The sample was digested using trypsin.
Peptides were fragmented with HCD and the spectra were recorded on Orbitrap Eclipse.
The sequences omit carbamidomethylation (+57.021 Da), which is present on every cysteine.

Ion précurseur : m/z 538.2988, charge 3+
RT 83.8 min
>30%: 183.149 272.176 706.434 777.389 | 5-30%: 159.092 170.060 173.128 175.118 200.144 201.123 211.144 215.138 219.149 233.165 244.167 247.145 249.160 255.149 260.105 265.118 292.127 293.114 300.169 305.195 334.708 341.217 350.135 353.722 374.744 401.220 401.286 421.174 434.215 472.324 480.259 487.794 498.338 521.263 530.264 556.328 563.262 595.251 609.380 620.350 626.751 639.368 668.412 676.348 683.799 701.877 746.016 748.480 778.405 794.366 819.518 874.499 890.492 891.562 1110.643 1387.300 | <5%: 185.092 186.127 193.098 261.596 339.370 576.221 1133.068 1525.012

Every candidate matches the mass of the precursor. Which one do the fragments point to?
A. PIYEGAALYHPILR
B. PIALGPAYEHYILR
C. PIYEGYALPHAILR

It's C: PIYEGYALPHAILR.

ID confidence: very high
Annotated peaks: 175.118 y1+ | 401.286 y3+ | 472.324 y4+ | 609.380 y5+ | 305.195 y5++ | 706.434 y6+ | 353.722 y6++ | 819.518 y7+ | 1110.643 y10+ | 620.350 y11++ | 701.877 y12++ | 211.144 b2+ | 794.366 b7+ | 183.149 a2+ | 292.127 internal GYA | 350.135 internal YEG | 421.174 internal EGYA